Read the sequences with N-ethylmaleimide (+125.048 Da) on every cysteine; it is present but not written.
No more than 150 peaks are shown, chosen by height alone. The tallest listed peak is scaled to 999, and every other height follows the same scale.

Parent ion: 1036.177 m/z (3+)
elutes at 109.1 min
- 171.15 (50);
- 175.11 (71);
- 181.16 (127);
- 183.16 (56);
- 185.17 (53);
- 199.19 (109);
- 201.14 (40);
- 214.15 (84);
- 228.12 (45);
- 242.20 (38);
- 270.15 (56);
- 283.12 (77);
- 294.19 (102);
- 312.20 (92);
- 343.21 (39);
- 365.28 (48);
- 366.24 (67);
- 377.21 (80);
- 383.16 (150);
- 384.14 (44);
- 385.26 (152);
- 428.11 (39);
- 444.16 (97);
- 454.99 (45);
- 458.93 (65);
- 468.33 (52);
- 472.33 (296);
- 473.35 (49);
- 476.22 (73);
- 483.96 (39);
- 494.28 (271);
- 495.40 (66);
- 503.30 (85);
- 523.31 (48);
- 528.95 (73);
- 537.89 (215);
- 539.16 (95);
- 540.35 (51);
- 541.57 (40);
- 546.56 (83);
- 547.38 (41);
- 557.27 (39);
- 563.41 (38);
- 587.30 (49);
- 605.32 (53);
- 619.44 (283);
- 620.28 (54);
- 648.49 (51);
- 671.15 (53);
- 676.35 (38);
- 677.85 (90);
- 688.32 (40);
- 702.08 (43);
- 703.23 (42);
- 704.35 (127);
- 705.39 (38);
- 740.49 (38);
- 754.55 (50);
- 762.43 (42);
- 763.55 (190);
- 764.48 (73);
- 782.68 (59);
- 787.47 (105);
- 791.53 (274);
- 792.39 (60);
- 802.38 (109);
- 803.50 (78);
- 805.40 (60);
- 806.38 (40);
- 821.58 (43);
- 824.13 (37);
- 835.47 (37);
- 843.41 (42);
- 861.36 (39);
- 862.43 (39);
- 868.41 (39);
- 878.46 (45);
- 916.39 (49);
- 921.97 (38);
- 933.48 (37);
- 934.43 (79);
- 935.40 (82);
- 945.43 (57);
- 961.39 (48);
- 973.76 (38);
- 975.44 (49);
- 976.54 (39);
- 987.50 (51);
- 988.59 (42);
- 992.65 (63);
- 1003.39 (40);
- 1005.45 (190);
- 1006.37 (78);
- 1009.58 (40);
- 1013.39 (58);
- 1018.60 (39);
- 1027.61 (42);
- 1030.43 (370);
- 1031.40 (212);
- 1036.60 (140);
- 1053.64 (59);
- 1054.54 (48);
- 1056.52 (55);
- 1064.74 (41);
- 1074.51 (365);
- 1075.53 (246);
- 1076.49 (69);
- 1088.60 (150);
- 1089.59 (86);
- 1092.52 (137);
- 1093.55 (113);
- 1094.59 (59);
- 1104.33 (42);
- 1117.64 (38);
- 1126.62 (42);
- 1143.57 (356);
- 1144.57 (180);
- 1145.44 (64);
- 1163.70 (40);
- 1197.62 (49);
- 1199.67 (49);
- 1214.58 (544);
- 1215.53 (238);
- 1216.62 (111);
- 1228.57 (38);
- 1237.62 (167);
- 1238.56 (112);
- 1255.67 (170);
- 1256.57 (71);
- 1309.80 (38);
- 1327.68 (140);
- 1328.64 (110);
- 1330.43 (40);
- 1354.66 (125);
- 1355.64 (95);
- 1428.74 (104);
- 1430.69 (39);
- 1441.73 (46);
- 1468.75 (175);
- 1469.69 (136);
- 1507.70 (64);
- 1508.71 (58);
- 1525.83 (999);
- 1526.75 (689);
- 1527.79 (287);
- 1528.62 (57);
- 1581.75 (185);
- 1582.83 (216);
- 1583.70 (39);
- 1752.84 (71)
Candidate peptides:
1. (ac)-ADHQPLTEASYVNLPTIALCNTDSPLR (prob. 55%)
2. none of these (prob. 45%)
Assignments: 1525.83 -> y13 | 1526.75 -> y13+i | 1214.58 -> y10 | 1074.51 -> b10-H2O | 1143.57 -> y9 | 472.33 -> y4 | 791.53 -> b14^2 | 494.28 -> b4 | 1215.53 -> y10+i | 1582.83 -> b14+i | 763.55 -> y13^2 | 1005.45 -> b9 | 1581.75 -> b14 | 1144.57 -> y9+i | 1468.75 -> b13 | 1255.67 -> b11 | 1237.62 -> b11-H2O | 385.26 -> y3 | 1327.68 -> y11 | 1092.52 -> b10 | 1469.69 -> b13+i | 704.35 -> b6 | 1354.66 -> b12 | 1093.55 -> b10+i | 1328.64 -> y11+i | 802.38 -> y7 | 787.47 -> b7-H2O | 1428.74 -> y12 | 294.19 -> y5^2 | 1355.64 -> b12+i | 677.85 -> b12^2 | 503.30 -> b9^2 | 934.43 -> b8 | 1006.37 -> b9+i | 476.22 -> b4-H2O | 175.11 -> y1 | 1256.57 -> b11+i | 1752.84 -> y15 | 366.24 -> b3 | 495.40 -> b4+i | 805.40 -> b7 | 987.50 -> b9-H2O | 473.35 -> y4+i | 1197.62 -> y10-NH3 | 587.30 -> y5 | 916.39 -> b8-H2O | 806.38 -> b7+i | 201.14 -> a2 | 688.32 -> y6 | 705.39 -> b6+i

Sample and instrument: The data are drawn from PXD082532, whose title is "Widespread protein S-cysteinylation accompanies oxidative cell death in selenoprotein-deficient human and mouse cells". The study covers Homo sapiens and Mus musculus. The study asks whether disrupting selenocysteine metabolism upstream of GPX4 drives oxidative cell death, measuring protein S-cysteinylation. PSTK-knockout human HT-1080 cells and Txnrd1-knockout mouse Pfa1 cells were treated with or without buthionine sulfoximine to deplete glutathione, in the presence of liproxstatin-1, and cysteinylated, NEM-capped and unmodified cysteines were quantified in the same run. Experimental condition: extract: in-gel tryptic digest. For digestion, trypsin was used. Which instrument and fragmentation? Orbitrap Fusion Lumos and HCD. Low-resolution MS/MS; allow 0.5 m/z on fragment masses.